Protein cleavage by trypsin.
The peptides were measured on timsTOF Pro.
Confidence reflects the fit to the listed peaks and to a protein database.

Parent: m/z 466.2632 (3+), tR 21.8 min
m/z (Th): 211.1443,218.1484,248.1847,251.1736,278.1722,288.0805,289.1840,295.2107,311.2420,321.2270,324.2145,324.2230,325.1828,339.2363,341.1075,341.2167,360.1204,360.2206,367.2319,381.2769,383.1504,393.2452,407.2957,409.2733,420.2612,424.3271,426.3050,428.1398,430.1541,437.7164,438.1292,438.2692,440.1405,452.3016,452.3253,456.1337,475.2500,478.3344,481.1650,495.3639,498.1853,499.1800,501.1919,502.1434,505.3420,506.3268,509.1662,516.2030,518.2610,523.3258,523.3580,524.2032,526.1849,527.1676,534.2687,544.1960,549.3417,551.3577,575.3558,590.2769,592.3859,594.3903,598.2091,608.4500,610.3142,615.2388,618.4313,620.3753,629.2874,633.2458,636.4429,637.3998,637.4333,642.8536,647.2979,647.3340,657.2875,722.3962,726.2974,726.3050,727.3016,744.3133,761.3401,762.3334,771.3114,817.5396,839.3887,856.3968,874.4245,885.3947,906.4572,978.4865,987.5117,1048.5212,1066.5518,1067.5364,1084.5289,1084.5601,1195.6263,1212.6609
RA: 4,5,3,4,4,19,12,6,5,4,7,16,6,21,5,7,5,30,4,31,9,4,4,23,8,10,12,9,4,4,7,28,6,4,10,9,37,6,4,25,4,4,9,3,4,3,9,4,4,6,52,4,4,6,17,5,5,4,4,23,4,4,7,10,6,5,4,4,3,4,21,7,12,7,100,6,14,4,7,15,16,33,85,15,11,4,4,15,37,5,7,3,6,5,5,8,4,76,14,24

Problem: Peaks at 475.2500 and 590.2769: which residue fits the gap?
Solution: The interval measures 115.0269 and matches aspartate (D), residue mass 115.0269.

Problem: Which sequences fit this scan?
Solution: LAKPILNGDDAAAK (confident)

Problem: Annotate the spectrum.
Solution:
int. PI: 211.1443
y2: 218.1484
int. GDD: 288.0805
y3: 289.1840
b3-H2O: 295.2107
int. KPI: 339.2363
int. ILN: 341.2167
y4: 360.2206
b7-NH3^2: 367.2319
b4-NH3: 393.2452
y9^2: 437.7164
int. PILN: 438.2692
int. KPIL: 452.3253
y5: 475.2500
a5: 495.3639
b5: 523.3580
y11-NH3^2: 534.2687
y6: 590.2769
a6: 608.4500
int. PILNGD: 610.3142
b6-H2O: 618.4313
y7-H2O: 629.2874
b6: 636.4429
y7: 647.2979
y8-NH3: 744.3133
y8: 761.3401
y9: 874.4245
y10: 987.5117
y11-H2O: 1066.5518
y11-NH3: 1067.5364
y11: 1084.5601
y12-NH3: 1195.6263
y12: 1212.6609

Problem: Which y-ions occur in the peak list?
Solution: y2, y3, y4, y5, y6, y7, y8, y9, y10, y11 and y12.

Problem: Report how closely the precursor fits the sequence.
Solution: The expected m/z is 466.2647, making the error -3.2 ppm.

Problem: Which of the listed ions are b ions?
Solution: b5 and b6.

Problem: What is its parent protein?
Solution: Valine--tRNA ligase (valS, Q9A8N3), residues 675 to 688.